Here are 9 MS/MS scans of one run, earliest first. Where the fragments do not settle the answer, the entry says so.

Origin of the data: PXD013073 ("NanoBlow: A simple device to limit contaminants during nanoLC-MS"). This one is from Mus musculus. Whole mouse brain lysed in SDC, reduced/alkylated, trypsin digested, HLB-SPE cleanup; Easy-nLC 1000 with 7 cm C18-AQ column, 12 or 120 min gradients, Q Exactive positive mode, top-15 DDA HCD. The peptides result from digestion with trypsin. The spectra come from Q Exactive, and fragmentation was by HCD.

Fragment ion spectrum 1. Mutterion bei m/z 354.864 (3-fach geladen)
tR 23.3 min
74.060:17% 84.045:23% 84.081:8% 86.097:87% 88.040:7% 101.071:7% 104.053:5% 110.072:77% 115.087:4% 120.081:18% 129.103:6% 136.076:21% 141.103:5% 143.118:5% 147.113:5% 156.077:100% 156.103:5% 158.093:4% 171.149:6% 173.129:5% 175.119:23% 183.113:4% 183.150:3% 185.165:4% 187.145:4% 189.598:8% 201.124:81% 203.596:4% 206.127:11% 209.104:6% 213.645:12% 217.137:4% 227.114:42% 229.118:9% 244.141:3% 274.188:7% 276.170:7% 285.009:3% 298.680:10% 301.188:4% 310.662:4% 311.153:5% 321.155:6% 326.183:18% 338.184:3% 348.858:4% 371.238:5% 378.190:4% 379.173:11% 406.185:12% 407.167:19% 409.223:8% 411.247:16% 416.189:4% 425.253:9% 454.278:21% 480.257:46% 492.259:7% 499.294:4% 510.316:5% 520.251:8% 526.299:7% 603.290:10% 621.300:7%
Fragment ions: y1 = 156.077 | immonium L/I = 86.097 | int(TV) = 201.124 | immonium H = 110.072 | y2 = 227.114 | immonium Q-17 = 84.045 | b4-17 = 407.167 | y3 = 326.183 | immonium T = 74.060 | b4-18 = 406.185 | y4 = 425.253 | b5-17 = 520.251 | int(GTHI) = 409.223 | a1 = 101.071 | y5 = 526.299 | b6-17 = 621.300 | y2-18 = 209.104 | int(TV-28) = 173.129 | b6-17^2 = 311.153 | a2 = 158.093 | b6-18^2 = 310.662 | b4-18^2 = 203.596 | precursor-18^3 = 348.858 | int(TV-18) = 183.113
Possible sequences:
1) QGTHITVVAH | confident, 99%
Molecular formula: C46H75N15O14 | Monoisotopic mass: 1061.5618 Da | Termini: one end was not made by the enzyme

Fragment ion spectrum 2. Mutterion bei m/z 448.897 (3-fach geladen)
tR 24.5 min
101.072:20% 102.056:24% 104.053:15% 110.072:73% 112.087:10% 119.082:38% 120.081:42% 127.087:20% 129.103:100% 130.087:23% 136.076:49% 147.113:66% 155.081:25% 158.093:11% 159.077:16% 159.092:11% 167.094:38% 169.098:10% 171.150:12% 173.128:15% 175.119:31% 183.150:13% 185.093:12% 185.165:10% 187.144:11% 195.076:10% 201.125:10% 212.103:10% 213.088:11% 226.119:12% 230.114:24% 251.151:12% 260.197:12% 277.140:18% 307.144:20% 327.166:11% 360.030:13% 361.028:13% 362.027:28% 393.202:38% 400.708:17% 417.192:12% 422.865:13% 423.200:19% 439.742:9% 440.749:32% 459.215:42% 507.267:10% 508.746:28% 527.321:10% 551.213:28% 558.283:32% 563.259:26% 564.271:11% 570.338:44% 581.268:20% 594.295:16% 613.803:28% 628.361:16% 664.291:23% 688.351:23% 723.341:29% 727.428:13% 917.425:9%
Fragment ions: immonium H = 110.072 | y7^2 = 459.215 | immonium F = 120.081 | y9^2 = 558.283 | y1 = 175.119 | y6 = 723.341 | y8^2 = 508.746 | y10-17^2 = 613.803 | b2 = 230.114 | immonium E = 102.056 | immonium Q = 101.072 | int(VH(cam)E) = 423.200 | y5 = 594.295 | b2-17 = 213.088 | y1-17 = 158.093 | b2-18 = 212.103 | y4 = 507.267 | immonium R-17 = 112.087 | y7 = 917.425
Possible sequences:
1) TQVVH(cam)ESFQGR | likely, 75%

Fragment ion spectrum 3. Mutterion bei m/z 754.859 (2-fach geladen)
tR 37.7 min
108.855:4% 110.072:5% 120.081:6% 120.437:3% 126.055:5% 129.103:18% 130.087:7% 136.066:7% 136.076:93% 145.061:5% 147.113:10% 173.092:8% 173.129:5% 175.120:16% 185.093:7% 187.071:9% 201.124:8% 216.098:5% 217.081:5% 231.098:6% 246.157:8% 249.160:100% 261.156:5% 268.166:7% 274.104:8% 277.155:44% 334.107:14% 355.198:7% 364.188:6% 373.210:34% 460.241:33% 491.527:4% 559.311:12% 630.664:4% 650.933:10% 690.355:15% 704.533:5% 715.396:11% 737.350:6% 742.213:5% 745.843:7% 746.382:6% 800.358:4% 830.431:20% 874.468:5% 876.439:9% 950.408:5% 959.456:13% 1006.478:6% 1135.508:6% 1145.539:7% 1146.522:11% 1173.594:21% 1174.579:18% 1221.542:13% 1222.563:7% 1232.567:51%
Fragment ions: a2 = 249.160 | immonium Y = 136.076 | y12 = 1232.567 | b2 = 277.155 | y3 = 373.210 | y4 = 460.241 | y8 = 830.431 | y1-18 = 129.103 | y5 = 559.311 | y7 = 715.396 | y1 = 147.113 | int(GE) = 187.071 | int(SGE) = 274.104 | int(LS) = 201.124 | y3-18 = 355.198 | y11 = 1145.539 | y1-17 = 130.087 | int(SP) = 185.093 | b3 = 364.188 | b9 = 950.408 | int(SG) = 145.061 | int(LS-28) = 173.129
Possible sequences:
1) YLSGEEN(deam)GVVSPEK | confident, 99%
Molecular formula: C65H101N15O26 | Monoisotopic mass: 1507.7042 Da

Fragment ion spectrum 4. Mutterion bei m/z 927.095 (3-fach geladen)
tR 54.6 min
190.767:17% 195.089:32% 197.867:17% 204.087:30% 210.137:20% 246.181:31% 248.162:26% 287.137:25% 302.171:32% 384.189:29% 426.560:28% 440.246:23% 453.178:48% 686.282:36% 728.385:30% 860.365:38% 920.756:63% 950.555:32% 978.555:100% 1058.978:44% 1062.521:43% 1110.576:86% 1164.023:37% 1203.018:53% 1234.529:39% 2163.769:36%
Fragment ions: precursor-18^3 = 920.756 | b4 = 453.178 | b11 = 1234.529 | b12^2 = 686.282 | b2 = 195.089 | y2 = 246.181
Possible sequences:
1) HGEEPLPSEEEHC(cam)SVVEVTEEEVK at M+1 | possible, 60%

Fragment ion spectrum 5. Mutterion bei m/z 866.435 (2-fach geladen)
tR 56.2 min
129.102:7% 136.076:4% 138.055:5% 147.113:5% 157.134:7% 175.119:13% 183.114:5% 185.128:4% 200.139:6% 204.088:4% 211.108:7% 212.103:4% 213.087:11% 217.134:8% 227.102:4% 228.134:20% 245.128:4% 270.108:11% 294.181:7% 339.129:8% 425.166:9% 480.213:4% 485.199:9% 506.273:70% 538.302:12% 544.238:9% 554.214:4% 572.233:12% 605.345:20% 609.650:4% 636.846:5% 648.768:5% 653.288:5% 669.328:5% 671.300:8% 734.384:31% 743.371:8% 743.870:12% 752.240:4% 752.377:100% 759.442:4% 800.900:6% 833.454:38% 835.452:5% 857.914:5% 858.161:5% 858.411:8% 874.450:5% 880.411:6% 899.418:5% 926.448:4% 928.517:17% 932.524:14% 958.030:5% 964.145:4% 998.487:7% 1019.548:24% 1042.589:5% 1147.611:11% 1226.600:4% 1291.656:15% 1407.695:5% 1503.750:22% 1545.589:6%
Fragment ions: y14^2 = 752.377 | y4 = 506.273 | y7 = 833.454 | y6 = 734.384 | y9 = 1019.548 | y14 = 1503.750 | y5 = 605.345 | b2 = 228.134 | y12 = 1291.656 | y8 = 932.524 | y1 = 175.119 | int(PDGSQS) = 572.233 | y14-17^2 = 743.870 | int(PD) = 213.087 | y10 = 1147.611 | int(PDG) = 270.108 | int(PDGSQ) = 485.199 | y14-18^2 = 743.371 | b2-17 = 211.108 | a2 = 200.139 | b9-18 = 880.411 | immonium Y = 136.076 | b5-17 = 480.213 | int(NP) = 212.103
Possible sequences:
1) INPDGSQSVVEVPYAR at M+1 | possible, 55%
2) IN(deam)PDGSQSVVEVPYAR | unlikely, 35%
Either deamidation, or the instrument picked a heavier isotope.

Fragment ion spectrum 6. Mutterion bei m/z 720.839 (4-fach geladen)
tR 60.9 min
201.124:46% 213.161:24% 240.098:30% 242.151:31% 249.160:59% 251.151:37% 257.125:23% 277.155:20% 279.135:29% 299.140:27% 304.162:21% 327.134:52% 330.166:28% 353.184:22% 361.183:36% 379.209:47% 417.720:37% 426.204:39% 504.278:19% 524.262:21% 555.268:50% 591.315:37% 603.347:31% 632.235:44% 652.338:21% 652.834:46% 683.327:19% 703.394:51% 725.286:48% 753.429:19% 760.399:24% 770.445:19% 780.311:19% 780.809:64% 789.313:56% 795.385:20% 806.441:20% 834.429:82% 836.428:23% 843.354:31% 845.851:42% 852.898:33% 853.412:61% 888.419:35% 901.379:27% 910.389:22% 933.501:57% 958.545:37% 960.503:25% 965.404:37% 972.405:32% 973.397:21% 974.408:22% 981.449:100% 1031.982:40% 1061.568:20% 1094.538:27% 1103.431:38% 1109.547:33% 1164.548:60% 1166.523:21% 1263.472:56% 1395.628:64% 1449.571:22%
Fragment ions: b8 = 834.429 | y13-17^2 = 780.809 | b9 = 933.501 | y13^2 = 789.313 | y10 = 1263.472 | b7 = 703.394 | y5 = 555.268 | y12^2 = 725.286 | b3 = 379.209 | y10^2 = 632.235 | y14^2 = 845.851 | y9 = 1103.431 | b2 = 251.151 | b8^2 = 417.720 | y16-18^2 = 965.404 | y3 = 361.183 | y8 = 972.405 | y7 = 843.354 | int(QI) = 242.151 | y15-18^2 = 901.379 | y16^2 = 974.408 | y12 = 1449.571 | y15^2 = 910.389 | b12^2 = 652.338 | y20^2 = 1166.523 | y2 = 304.162 | b10 = 1061.568 | a8 = 806.441 | y6 = 683.327 | y13-18^2 = 780.311
Possible sequences:
1) IHQIGPGMVQQ(deam)IQSVC(cam)MEC(cam)QGHGER | possible, 55%
2) IHQIGPGMVQQIQSVC(cam)MEC(cam)QGHGER at M+1 | unlikely, 35%
Either deamidation, or the instrument picked a heavier isotope.

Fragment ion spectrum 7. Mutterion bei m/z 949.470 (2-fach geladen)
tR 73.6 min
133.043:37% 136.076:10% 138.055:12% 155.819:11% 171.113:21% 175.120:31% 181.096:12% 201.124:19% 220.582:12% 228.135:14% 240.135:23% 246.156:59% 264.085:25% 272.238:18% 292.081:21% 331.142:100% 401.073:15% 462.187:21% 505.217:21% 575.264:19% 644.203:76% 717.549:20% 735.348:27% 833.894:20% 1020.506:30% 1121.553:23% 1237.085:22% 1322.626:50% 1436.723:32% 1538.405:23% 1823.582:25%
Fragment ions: y2 = 246.156 | immonium C(cam) = 133.043 | y1 = 175.120 | y6 = 735.348 | b2 = 171.113
Possible sequences:
1) GLPLTPEPGEGGGC(cam)SLEAR at M+1 | likely, 75%

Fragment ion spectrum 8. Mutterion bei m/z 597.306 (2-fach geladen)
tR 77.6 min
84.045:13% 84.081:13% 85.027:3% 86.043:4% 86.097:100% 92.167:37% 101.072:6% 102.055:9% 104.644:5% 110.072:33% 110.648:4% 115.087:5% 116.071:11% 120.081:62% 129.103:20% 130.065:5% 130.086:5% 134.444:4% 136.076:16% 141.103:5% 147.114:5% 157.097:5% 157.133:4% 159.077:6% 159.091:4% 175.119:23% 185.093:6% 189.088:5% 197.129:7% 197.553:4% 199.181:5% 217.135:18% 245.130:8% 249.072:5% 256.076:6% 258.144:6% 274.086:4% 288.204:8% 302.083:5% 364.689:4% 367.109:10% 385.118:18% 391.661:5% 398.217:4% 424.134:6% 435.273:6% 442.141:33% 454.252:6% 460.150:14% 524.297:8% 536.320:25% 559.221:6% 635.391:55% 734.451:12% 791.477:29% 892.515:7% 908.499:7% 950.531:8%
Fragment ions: immonium L/I = 86.097 | immonium F = 120.081 | y5 = 635.391 | b5-18 = 442.141 | y7 = 791.477 | y4 = 536.320 | y1 = 175.119 | int(GV-28) = 129.103 | b4-18 = 385.118 | b5 = 460.150 | y6 = 734.451 | y2 = 288.204 | y8 = 892.515 | y3 = 435.273 | int(GT) = 159.077 | int(TGV) = 258.144 | b6 = 559.221 | b3 = 302.083 | int(GV) = 157.097 | a3 = 274.086
Possible sequences:
1) C(pyrocam)GTTGVVTFIR | likely, 70%

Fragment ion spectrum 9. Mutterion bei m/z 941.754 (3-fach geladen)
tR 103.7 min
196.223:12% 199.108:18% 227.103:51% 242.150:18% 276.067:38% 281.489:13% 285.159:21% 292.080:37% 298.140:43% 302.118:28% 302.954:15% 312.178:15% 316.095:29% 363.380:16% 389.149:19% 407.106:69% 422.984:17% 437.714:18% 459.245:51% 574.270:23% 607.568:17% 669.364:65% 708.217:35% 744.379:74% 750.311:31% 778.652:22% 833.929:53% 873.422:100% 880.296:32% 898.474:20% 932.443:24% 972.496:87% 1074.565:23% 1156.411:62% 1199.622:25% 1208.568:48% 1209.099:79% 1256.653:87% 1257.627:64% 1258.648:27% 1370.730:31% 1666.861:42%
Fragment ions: y7 = 873.422 | y8 = 972.496 | y11 = 1256.653 | y6 = 744.379 | b3 = 407.106 | b10 = 1156.411 | y15^2 = 833.929 | int(EP) = 227.103 | y3 = 459.245 | y22^2 = 1208.568 | int(PEA) = 298.140 | y15 = 1666.861 | int(C(cam)D) = 276.067 | b2 = 292.080 | b6 = 708.217 | b8 = 880.296 | int(PGM(ox)) = 302.118 | y10 = 1199.622 | y4 = 574.270 | int(LGN) = 285.159 | int(ALG) = 242.150 | int(EP-28) = 199.108 | y2 = 312.178
Possible sequences:
1) MC(cam)DPGM(ox)TAFEPEALGNLVEGLDFHR at M+1 | probable, 90%
Molecular formula: C121H184N32O40S3 | Monoisotopic mass: 2821.2510 Da